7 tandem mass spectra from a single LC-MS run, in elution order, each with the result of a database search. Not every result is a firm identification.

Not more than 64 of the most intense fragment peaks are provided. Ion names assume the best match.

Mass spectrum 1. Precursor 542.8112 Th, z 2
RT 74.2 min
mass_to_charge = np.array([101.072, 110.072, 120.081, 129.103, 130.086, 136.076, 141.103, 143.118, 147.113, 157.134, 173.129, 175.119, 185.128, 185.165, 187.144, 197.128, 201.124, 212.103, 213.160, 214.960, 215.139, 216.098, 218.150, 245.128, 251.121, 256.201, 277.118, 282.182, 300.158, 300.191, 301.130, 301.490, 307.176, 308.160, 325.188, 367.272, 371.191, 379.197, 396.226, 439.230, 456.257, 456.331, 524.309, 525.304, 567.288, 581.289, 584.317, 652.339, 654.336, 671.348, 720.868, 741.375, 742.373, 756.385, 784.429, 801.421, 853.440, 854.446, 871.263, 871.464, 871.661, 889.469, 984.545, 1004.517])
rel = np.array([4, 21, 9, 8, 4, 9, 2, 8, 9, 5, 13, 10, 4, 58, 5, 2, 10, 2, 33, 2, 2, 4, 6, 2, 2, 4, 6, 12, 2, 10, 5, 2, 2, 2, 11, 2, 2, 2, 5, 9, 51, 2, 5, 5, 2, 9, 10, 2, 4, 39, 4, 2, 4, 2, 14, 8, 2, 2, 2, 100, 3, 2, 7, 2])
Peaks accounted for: 175.119 -> y1 +R; 456.257 -> y4 +PPS; 584.317 -> y5 +Q; 671.348 -> y6 +S; 784.429 -> y7 +L; 871.464 -> y8 +S; 984.545 -> y9 +L; 213.160 -> b2 +VL; 300.191 -> b3 +S; 439.230 -> y4-NH3; 567.288 -> y5-NH3; 282.182 -> b3-H2O; 185.165 -> a2; 173.129 -> internal LS-CO; 201.124 -> internal LS; 216.098 -> internal SQ; 101.072 -> immonium Q
Peptide call: VLSLSQPPSR selected as M+1, firm, 99%
Elemental formula: C47H82N14O15
Species: Gallus gallus
Observed mass: 1083.608 Da (M+1 peak)

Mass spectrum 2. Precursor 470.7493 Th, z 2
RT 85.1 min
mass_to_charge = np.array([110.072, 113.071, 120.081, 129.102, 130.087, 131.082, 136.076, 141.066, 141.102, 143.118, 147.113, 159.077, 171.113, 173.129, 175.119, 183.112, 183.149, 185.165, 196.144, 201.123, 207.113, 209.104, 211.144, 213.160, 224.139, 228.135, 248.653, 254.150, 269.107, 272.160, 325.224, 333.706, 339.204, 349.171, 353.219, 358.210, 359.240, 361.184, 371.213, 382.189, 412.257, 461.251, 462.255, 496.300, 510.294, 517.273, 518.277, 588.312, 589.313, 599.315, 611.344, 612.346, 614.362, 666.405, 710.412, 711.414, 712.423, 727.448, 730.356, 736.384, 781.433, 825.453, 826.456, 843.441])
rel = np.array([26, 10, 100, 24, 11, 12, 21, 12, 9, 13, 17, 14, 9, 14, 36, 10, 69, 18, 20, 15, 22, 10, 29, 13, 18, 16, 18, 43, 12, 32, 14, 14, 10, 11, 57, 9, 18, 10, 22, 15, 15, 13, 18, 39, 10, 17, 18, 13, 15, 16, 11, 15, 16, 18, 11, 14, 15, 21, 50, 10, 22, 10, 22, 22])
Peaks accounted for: 147.113 -> y1 +K; 349.171 -> y3 +SD; 462.255 -> y4 +L; 599.315 -> y5 +H; 730.356 -> y6 +M; 843.441 -> y7 +I; 211.144 -> b2 +PI; 129.102 -> y1-H2O; 130.087 -> y1-NH3; 183.149 -> a2; 382.189 -> internal IMH; 110.072 -> immonium H
Peptide call: PIMHLSDK, firm, 99%
Elemental formula: C41H69N11O12S
Precursor error: -0.8 ppm
Species: Gallus gallus
Observed mass: 939.484 Da
Peptide ends: one end was not made by the enzyme

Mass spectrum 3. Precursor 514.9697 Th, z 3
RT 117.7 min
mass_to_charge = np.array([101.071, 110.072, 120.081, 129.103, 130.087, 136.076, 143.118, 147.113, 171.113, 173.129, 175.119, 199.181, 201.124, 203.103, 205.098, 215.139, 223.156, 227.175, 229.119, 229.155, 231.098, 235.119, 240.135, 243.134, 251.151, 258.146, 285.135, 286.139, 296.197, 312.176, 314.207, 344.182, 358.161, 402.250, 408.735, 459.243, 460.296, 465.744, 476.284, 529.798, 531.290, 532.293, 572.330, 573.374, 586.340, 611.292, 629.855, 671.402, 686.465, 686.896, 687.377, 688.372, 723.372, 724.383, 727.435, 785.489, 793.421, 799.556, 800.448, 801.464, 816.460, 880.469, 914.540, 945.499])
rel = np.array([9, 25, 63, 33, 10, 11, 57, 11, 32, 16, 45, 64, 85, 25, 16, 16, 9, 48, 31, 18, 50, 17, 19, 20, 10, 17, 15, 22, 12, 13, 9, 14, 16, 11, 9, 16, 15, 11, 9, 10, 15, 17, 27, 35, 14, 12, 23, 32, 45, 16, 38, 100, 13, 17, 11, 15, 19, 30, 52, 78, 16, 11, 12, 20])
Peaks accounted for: 175.119 -> y1 +R; 476.284 -> y4 +TTV; 688.372 -> y6 +PD; 816.460 -> y7 +K; 408.735 -> y7²⁺; 945.499 -> y8 +E; 529.798 -> y9²⁺ +L; 586.340 -> y10²⁺ +L; 629.855 -> y11²⁺ +S; 171.113 -> b2 +AV; 143.118 -> a2; 296.197 -> internal LSL-H2O; 314.207 -> internal LSL
Peptide call: AVLSLLEKPDTTVR selected as M+1, firm, 99%
Elemental formula: C68H120N18O22
Species: Gallus gallus
Observed mass: 1541.887 Da (M+1 peak)

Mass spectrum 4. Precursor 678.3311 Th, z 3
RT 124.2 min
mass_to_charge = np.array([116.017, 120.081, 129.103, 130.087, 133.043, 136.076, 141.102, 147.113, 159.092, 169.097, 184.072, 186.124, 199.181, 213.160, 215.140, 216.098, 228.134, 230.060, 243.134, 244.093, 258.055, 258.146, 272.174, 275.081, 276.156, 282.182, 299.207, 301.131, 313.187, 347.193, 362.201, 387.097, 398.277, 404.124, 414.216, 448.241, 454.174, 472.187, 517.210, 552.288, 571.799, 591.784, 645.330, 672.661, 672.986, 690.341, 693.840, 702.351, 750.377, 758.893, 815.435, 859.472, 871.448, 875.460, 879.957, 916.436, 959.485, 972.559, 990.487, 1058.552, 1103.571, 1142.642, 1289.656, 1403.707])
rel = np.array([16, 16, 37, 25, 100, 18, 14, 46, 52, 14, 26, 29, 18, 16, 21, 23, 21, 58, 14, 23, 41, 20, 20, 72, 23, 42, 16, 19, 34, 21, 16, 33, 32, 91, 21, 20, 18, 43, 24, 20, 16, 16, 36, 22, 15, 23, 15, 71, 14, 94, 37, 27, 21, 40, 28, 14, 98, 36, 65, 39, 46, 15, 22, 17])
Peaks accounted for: 147.113 -> y1 +K; 276.156 -> y2 +E; 347.193 -> y3 +A; 448.241 -> y4 +T; 690.341 -> y6 +NQ; 875.460 -> y7 +K(+57.02); 990.487 -> y8 +D; 1103.571 -> y9 +L; 552.288 -> y9²⁺; 1289.656 -> y10 +W; 645.330 -> y10²⁺; 1403.707 -> y11 +N; 702.351 -> y11²⁺; 758.893 -> y12²⁺ +I; 815.435 -> y13²⁺ +I; 879.957 -> y14²⁺ +E; 275.081 -> b2 +C(+57.02)N; 404.124 -> b3 +E; 517.210 -> b4 +I; 129.103 -> y1-H2O; 130.087 -> y1-NH3; 258.146 -> y2-H2O; 693.840 -> y11-NH3²⁺; 750.377 -> y12-NH3²⁺; 871.448 -> y14-NH3²⁺; 258.055 -> b2-NH3; 387.097 -> b3-NH3; 133.043 -> a1; 672.661 -> precursor-NH3³⁺; 215.140 -> internal EI-CO; 216.098 -> internal NE-CO; 228.134 -> internal IN; 243.134 -> internal EI; 244.093 -> internal NE; 301.131 -> internal NW; 414.216 -> internal INW; 159.092 -> immonium W
Peptide call: C(+57.02)NEIINWLDK(+57.02)NQTAEK, good, 90%
Elemental formula: C86H137N25O30S
Precursor error: +1.5 ppm
Observed mass: 2031.971 Da

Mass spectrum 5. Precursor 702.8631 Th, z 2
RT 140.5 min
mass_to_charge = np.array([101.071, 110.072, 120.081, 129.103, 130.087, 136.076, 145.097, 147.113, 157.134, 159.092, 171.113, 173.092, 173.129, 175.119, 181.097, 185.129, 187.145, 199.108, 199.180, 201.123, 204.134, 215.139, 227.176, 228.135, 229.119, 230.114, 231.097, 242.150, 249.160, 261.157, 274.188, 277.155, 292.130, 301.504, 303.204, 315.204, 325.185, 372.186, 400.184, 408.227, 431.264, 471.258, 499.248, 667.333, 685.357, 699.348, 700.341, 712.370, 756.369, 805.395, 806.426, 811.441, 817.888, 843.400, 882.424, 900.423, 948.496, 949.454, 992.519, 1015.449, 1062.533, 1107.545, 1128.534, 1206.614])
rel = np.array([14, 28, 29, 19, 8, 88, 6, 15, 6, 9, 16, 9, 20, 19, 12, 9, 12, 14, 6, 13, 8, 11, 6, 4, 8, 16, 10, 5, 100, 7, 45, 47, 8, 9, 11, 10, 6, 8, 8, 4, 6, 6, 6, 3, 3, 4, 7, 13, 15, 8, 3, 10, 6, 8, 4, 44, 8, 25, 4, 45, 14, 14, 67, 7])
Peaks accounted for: 147.113 -> y1 +K; 805.395 -> y7; 949.454 -> y9 +GS; 1062.533 -> y10 +L; 173.092 -> b2 +TA; 230.114 -> b3 +G; 129.103 -> y1-H2O; 130.087 -> y1-NH3; 325.185 -> b4-H2O; 145.097 -> a2
Peptide call: TAGLLGSPEMGMLK, fair, 80%
Observed mass: 1403.712 Da

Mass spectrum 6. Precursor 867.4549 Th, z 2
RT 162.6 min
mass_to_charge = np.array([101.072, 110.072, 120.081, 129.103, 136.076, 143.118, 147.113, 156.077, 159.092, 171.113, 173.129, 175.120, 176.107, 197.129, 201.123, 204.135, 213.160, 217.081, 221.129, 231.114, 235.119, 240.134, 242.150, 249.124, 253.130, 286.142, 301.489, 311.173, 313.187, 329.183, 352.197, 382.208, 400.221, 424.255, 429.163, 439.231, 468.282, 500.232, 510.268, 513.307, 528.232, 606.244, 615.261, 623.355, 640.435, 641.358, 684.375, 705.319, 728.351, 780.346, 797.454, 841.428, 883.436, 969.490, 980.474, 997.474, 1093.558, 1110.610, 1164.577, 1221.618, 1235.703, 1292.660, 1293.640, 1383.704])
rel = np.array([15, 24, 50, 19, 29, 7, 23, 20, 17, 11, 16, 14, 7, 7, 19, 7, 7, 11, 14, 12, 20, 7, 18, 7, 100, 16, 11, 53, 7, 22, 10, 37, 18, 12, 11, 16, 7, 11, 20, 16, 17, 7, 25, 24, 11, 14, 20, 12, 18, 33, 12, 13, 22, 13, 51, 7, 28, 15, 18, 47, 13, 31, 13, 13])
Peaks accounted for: 147.113 -> y1 +K; 684.375 -> y5; 797.454 -> y6 +I; 1110.610 -> y9 +EAL; 1383.704 -> y12 +SGE; 249.124 -> b2 +FT; 129.103 -> y1-H2O; 231.114 -> b2-H2O; 221.129 -> a2; 101.072 -> immonium Q; 120.081 -> immonium F; 136.076 -> immonium Y
Peptide call: FTTSGEEALIFQVYK selected as M+1, fair, 75%
Observed mass: 1732.895 Da (M+1 peak)

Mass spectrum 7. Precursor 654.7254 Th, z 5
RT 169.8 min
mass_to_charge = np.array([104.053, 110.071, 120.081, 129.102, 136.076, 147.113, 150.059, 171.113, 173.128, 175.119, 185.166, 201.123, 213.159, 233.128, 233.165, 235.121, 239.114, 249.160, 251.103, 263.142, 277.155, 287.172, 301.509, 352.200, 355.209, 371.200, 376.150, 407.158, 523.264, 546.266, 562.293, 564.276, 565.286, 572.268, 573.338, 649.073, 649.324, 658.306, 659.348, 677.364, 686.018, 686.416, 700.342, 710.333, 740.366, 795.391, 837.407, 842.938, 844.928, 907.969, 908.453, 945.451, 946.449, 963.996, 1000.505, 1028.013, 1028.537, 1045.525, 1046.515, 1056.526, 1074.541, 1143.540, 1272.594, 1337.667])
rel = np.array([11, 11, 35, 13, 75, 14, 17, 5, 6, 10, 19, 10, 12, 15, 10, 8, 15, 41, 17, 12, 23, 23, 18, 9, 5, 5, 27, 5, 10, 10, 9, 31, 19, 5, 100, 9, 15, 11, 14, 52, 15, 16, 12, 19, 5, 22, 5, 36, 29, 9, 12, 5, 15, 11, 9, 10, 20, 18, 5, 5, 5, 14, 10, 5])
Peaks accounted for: 147.113 -> y1 +K; 371.200 -> y3 +HS; 565.286 -> y4 +H(+57.02); 1337.667 -> y11; 842.938 -> y14²⁺ +PHI; 562.293 -> y14³⁺; 963.996 -> y16²⁺ +LE; 239.114 -> b2 +HT; 352.200 -> b3 +L; 564.276 -> b5 +PD; 677.364 -> b6 +L; 1272.594 -> b11; 129.102 -> y1-H2O; 546.266 -> b5-H2O; 659.348 -> b6-H2O; 376.150 -> internal PYD; 407.158 -> internal DYGA; 104.053 -> immonium M; 110.071 -> immonium H; 136.076 -> immonium Y
Peptide call: HTLPDLPYDYGALEPHISAEIMQLH(+57.02)HSK, speculative, 30% / HTLPDLPYDYGALEPHISAEIMQLHH(+57.02)SK, speculative, 5%
The site of the modification is ambiguous.
Observed mass: 3268.591 Da

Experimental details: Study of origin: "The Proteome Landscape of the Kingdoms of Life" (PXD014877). Experimental condition: organism: Gallus gallus; fraction: high-pH fraction 7. The protease used was trypsin. Spectra were recorded on Q Exactive using HCD fragmentation.